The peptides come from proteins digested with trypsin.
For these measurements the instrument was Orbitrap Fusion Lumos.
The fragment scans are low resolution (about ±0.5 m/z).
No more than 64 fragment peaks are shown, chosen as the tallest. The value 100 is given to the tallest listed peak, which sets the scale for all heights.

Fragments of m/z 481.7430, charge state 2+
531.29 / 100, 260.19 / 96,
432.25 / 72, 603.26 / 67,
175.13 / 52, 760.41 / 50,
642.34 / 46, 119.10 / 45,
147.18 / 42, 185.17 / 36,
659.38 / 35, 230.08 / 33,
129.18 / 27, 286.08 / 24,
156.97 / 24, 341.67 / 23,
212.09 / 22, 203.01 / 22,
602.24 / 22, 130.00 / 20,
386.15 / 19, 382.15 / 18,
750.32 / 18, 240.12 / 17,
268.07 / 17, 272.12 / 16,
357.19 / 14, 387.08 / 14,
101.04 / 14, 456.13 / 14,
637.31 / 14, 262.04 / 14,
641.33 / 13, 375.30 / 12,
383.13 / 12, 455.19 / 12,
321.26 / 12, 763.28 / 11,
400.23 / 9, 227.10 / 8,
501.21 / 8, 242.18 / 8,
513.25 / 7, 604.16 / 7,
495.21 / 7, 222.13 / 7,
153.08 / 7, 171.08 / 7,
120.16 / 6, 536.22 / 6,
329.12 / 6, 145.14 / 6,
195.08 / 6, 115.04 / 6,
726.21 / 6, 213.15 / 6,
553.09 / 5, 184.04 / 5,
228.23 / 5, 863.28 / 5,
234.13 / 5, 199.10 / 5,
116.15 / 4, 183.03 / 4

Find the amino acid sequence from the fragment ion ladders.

The 2+ precursor ion, m/z 481.7430, has neutral mass 961.471 Da.

From the C-terminus, the y series, with water plus one proton (19.018) as its origin:
y1 147.18: +128.16 = K/Q
y2 260.19: +113.01 = L/I
y3 375.30: +115.11 = D
y4 432.25: +56.95 = G
y5 531.29: +99.04 = V
y6 659.38: +128.09 = K/Q
y7 760.41: +101.03 = T
MH+ exceeds the last y ion by 202.07, corresponding to a mass that would fit A + M, or D + S, or T + T

Partial sequence: <gap 202.07>T(K/Q)VGDL(K/Q). L = Leu or Ile.

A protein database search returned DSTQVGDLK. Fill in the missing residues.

Gap 202.07 -> DS (202.059)
Its calculated mass is 961.472 Da, and the precursor gives 961.471.

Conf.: confident
Interpreted peaks: 129.18 is y1-H2O, 147.18 is y1, 175.13 is a2, 203.01 is b2, 242.18 is y2-H2O, 260.19 is y2, 286.08 is b3-H2O, 357.19 is y3-H2O, 375.30 is y3, 432.25 is y4, 531.29 is y5, 641.33 is y6-H2O, 642.34 is y6-NH3, 659.38 is y6, 760.41 is y7